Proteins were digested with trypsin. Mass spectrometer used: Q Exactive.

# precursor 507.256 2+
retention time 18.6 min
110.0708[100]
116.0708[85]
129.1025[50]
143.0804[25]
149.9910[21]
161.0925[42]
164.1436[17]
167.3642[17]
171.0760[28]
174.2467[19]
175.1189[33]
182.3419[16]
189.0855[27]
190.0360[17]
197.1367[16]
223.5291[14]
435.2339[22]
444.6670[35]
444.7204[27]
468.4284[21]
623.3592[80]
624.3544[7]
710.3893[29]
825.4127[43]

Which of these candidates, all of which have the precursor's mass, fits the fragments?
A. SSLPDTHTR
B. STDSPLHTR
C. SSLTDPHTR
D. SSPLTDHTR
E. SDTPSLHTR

Select B (STDSPLHTR).

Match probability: 0.99
Assignments: 175.12 (y1), 623.36 (y5), 710.39 (y6), 825.41 (y7), 189.09 (b2), 171.08 (b2-H2O), 161.09 (a2), 435.23 (internal SPLH), 110.07 (imm(H))